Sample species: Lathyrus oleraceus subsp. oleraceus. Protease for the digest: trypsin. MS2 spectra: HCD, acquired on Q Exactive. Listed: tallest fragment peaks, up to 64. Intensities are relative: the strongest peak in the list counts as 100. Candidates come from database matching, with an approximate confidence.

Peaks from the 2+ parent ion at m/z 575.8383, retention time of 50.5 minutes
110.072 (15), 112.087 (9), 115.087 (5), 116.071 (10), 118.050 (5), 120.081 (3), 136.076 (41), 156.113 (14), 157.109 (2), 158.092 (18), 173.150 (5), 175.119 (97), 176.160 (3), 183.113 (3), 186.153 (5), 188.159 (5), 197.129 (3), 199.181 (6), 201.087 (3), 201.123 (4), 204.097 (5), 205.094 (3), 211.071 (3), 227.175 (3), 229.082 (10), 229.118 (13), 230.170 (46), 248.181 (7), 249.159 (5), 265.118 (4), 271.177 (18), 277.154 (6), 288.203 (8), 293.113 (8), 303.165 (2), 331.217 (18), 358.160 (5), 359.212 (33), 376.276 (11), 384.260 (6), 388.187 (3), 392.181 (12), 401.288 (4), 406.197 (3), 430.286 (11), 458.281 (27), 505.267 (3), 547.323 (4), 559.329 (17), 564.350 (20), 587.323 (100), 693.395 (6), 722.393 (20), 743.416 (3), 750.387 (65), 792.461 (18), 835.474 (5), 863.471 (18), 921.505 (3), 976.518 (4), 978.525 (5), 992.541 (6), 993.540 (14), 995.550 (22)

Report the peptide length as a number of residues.
7 residues long.

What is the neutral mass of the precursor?
Taking the proton mass 1.00728 off the m/z and then multiplying by 2 gives 1149.662 Da.

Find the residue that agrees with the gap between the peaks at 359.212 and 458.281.
Taking the difference yields 99.069, in agreement with valine (V), residue mass 99.068.

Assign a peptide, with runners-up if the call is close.
[TMT6plex]-EVEYLLR
Est. probability: 0.98
Not ruled out: none found

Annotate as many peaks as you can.
112.087 (immonium R-NH3); 136.076 (immonium Y); 157.109 (y1-H2O); 158.092 (y1-NH3); 175.119 (y1); 199.181 (internal LL-CO); 201.123 (internal VE-CO); 227.175 (internal LL); 229.118 (internal VE); 230.170 (cleaved tag); 249.159 (internal YL-CO); 265.118 (internal EY-CO); 271.177 (y2-NH3); 277.154 (internal YL); 288.203 (y2); 293.113 (internal EY); 331.217 (a1); 359.212 (b1); 384.260 (y3-NH3); 388.187 (internal EYL-H2O); 392.181 (internal VEY); 401.288 (y3); 406.197 (internal EYL); 430.286 (a2); 458.281 (b2); 505.267 (internal VEYL); 547.323 (y4-NH3); 559.329 (a3); 564.350 (y4); 587.323 (b3); 693.395 (y5); 722.393 (a4); 750.387 (b4); 792.461 (y6); 835.474 (a5); 863.471 (b5)

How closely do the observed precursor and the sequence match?
Since the calculated m/z is 575.8371, the error works out to +2.1 ppm.

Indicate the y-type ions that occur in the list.
y1, y2, y3, y4, y5 and y6.

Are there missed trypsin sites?
Zero.